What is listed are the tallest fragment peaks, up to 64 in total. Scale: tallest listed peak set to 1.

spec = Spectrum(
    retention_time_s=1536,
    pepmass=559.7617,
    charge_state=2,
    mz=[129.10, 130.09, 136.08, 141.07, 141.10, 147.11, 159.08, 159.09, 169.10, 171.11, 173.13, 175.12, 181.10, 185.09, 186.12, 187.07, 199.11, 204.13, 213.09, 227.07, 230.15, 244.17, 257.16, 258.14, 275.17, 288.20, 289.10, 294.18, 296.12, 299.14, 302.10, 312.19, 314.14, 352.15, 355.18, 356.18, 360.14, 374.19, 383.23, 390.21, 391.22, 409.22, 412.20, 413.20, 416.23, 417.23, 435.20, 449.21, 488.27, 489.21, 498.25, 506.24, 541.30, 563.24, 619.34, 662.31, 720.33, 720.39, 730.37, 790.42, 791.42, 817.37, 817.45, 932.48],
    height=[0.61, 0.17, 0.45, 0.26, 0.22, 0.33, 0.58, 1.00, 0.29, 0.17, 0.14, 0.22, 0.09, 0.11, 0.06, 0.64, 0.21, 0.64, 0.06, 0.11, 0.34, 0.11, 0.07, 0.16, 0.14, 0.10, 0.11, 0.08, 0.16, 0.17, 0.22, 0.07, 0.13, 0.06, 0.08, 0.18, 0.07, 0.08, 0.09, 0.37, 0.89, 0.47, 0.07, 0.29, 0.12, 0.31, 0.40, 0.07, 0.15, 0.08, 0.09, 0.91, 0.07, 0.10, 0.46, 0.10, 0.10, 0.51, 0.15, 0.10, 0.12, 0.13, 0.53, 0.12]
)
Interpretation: GEDPTIAC[Carbamidomethyl]QK
Probability correct: 99%
Modified residues: carbamidomethylation on C8
Formula: C45H75N13O18S
Monoisotopic mass: 1117.5074 Da
Mass error: +1.3 ppm
Bonds covered: 6 of 9
Protein match: N(4)-(beta-N-acetylglucosaminyl)-L-asparaginase (AGA, P20933)
Peak annotations: y4 (506.24), b2 (187.07), y1-H2O (129.10), a2 (159.08), y7^2 (409.22), y3 (435.20), y1 (147.11), b3 (302.10), y1-NH3 (130.09), y2-NH3 (258.14), internal DPT-H2O (296.12), y2 (275.17), internal DPT (314.14), internal PTIA (383.23), internal PTI-H2O (294.18), y4-NH3 (489.21), internal AC[Carbamidomethyl]Q (360.14), y2-H2O (257.16), internal PTI (312.19)

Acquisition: Material from Homo sapiens was analysed. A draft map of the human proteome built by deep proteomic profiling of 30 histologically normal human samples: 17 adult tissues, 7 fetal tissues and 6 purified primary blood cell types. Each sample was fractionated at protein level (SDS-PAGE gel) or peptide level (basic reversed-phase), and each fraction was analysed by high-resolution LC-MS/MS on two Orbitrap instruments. Recorded for this sample: clinical group: histologically normal; time: adult; material: pancreas; extract: SDS-PAGE gel protein fractionation; method: gel fractionation, LTQ Orbitrap Elite; fraction: 22. Digestion protease: trypsin. Peptides were fragmented with HCD.